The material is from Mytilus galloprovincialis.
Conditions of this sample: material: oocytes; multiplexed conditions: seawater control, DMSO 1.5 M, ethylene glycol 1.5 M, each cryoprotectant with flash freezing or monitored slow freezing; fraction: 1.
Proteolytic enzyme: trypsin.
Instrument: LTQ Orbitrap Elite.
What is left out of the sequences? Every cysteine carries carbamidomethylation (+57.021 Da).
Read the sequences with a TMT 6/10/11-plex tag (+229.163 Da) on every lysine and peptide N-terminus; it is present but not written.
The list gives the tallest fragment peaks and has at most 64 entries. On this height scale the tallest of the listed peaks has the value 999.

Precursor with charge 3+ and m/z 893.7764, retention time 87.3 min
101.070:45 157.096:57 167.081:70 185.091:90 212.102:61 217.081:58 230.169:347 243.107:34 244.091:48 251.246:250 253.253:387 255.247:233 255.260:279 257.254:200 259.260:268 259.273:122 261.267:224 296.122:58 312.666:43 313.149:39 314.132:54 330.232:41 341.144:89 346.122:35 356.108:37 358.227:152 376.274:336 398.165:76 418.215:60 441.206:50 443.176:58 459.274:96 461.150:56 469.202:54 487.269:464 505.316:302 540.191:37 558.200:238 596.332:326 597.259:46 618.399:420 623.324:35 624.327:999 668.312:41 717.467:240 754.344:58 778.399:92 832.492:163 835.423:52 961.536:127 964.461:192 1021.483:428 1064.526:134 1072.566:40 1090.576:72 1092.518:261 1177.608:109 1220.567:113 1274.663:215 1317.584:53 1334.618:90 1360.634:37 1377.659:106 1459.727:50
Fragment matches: 376.274 [y(1)] | 505.316 [y(2)] | 618.399 [y(3)] | 717.467 [y(4)] | 832.492 [y(5)] | 961.536 [y(6)] | 1090.576 [y(7)] | 1177.608 [y(8)] | 1274.663 [y(9)] | 1459.727 [y(12)] | 358.227 [b(1)] | 487.269 [b(2)] | 624.327 [b(3)] | 312.666 [b(3)^2+] | 778.399 [b(5)] | 835.423 [b(6)] | 418.215 [b(6)^2+] | 964.461 [b(7)] | 1021.483 [b(8)] | 1092.518 [b(9)] | 1334.618 [b(12)] | 1072.566 [y(7)-H2O] | 1317.584 [b(12)-NH3] | 330.232 [a(1)] | 459.274 [a(2)] | 596.332 [a(3)] | 1064.526 [a(9)] | 157.096 [int PS-CO] | 167.081 [int PS-H2O] | 185.091 [int PS] | 212.102 [int PGG] | 217.081 [int SE] | 243.107 [int QGG] | 244.091 [int GGE] | 296.122 [int PSE-H2O] | 313.149 [int GAPS] | 314.132 [int PSE] | 341.144 [int PGGE] | 346.122 [int SEE] | 398.165 [int PGGEG] | 443.176 [int PSEE] | 461.150 [int SEED] | 469.202 [int PGGEGA] | 558.200 [int PSEED] | 101.070 [imm. Q] | 230.169 [whole tag]
Peptide: QEHPGGEGAQGGAPSEEDVLEK (0.99)
PTMs: only the fixed ones; Molecular formula: C107[13C]8H181N29[15N]2O42; Monoisotopic mass: 2678.3189 Da; Intensity explained: 74%; Backbone bonds with an ion: 19 of 21; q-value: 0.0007; Protein match: Uncharacterized protein (MGAL_10B000545, A0A8B6EBI0); Organism: Mytilus galloprovincialis; Precursor neutral mass: 2678.307 Da; Order not fixed by the main ion series: P4-G5